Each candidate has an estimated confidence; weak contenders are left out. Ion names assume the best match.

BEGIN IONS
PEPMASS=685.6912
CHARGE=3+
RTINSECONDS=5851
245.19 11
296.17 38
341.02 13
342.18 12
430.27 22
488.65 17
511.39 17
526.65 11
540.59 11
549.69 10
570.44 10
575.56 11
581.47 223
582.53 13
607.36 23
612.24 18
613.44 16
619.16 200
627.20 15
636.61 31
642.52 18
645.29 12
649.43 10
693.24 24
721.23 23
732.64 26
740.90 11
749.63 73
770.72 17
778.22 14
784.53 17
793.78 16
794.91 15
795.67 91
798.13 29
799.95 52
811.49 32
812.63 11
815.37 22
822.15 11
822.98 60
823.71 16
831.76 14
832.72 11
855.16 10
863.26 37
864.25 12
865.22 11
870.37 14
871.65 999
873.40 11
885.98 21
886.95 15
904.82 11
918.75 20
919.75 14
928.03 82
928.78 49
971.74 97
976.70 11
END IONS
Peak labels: y(14)++ 749.63, y(16)++ +PF 871.65, y(16)+++ 581.47, y(17)++ +L 928.03, y(17)+++ 619.16, y(18)++ +S 971.74, b(3)-H2O 296.17
Matches:
1. ISLPFITADATGPKHINME (99%)
Modified residues: none | Formula: C92H147N23O28S | Precursor error: +0.5 ppm | Cleavages seen: 4 of 18 | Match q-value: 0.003 | Source protein: Iron-sulfur cluster biogenesis chaperone, mitochondrial (ssc1, P22774) | Organism: Schizosaccharomyces pombe | Residues whose order the peaks leave open: P4-F5, I6-E19

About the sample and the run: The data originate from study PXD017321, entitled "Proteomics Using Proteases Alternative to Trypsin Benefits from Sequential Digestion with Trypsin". The specimen is from Schizosaccharomyces pombe OY26. Sample details: strain: oy26; material: whole cell lysate; extract: in-gel digest with GluC. The protease used was Glu-C. Acquisition details: instrument LTQ Orbitrap Elite, fragmentation CID. Low-resolution MS/MS; allow 0.5 m/z on fragment masses.